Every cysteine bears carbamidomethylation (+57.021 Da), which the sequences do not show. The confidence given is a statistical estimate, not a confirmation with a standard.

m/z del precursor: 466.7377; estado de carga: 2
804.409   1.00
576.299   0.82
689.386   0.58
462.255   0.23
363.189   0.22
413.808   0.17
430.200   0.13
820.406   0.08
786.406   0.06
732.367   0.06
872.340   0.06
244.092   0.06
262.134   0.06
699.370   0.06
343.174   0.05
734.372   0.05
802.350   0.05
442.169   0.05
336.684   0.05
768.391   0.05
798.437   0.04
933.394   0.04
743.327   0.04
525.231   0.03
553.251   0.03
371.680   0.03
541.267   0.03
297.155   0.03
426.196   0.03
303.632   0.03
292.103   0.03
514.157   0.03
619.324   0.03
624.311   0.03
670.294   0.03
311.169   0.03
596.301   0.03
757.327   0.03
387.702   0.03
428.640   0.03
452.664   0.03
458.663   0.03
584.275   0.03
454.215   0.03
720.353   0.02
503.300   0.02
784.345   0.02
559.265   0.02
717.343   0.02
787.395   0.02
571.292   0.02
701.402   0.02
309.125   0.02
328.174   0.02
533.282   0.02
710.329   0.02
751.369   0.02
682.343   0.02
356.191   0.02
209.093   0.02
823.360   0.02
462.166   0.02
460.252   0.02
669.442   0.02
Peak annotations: 363.189 (y3 +TDK), 462.255 (y4 +V), 576.299 (y5 +N), 689.386 (y6 +I), 804.409 (y7 +D), 244.092 (b3 +GAD), 559.265 (y5-17), 336.684 (y6-17^2+), 786.406 (y7-18), 787.395 (y7-17)
Top hit: GADINVTDK
Confidence in the match: 0.99
Lower-ranked matches: none found
Chemical formula: C38H65N11O16
Calculated mass: 931.4611 Da
Matched intensity: 61%
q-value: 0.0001
Neutral mass: 931.461 Da

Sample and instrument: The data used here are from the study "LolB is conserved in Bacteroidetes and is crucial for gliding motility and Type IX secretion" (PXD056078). Sample: Flavobacterium johnsoniae. Proteins were cut into peptides with trypsin. Acquisition was done on timsTOF Pro.